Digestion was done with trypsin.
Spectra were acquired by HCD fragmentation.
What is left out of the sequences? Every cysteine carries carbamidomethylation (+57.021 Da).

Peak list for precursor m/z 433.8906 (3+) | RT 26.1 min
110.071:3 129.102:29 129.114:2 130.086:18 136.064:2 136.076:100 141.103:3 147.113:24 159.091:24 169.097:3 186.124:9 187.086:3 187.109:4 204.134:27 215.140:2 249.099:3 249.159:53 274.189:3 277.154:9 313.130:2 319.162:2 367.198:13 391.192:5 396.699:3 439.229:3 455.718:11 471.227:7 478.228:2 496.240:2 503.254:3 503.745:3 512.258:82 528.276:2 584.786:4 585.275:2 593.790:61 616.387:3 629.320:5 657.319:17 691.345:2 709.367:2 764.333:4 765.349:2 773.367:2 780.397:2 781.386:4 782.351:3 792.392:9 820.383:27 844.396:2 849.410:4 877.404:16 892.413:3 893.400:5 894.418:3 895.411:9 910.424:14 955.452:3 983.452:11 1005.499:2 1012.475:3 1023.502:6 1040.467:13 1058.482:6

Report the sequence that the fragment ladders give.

The precursor at m/z 433.8906, charge 3+, has a neutral mass of 1298.650 Da.

Here is the y series, read from the C-terminus and starting from water plus a proton (19.018):
y1 147.113: +128.095 = K
y2 204.134: +57.021 = G
y3 367.198: +163.064 = Y
y4 496.240: +129.042 = E
y6 781.386: +285.146 = maybe E + R, or V + W; order not shown
y7 910.424: +129.038 = E
y8 1023.502: +113.078 = L/I
Spacing between the final y ion and MH+: 276.16 = maybe L/I + Y; order not shown

Combined: (276.16 Da)LE(285.146 Da)EYGK. These steps give only the mass of each gap. Each L may be isoleucine.

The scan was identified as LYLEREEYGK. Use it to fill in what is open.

276.16: LY, 276.147 by calculation
285.146: RE, 285.144 by calculation
The whole peptide comes to 1298.651 Da, against 1298.650 measured.

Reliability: near certain
Marked peaks: 147.113 = y1; 204.134 = y2; 367.198 = y3; 496.240 = y4; 781.386 = y6; 391.192 = y6^2+; 910.424 = y7; 455.718 = y7^2+; 1023.502 = y8; 512.258 = y8^2+; 593.790 = y9^2+; 277.154 = b2; 129.102 = y1-18; 130.086 = y1-17; 186.124 = y2-18; 187.109 = y2-17; 478.228 = y4-18; 892.413 = y7-18; 893.400 = y7-17; 1005.499 = y8-18; 503.254 = y8-18^2+; 503.745 = y8-17^2+; 584.786 = y9-18^2+; 585.275 = y9-17^2+; 249.159 = a2; 528.276 = int. LERE; 129.114 = immonium R; 136.076 = immonium Y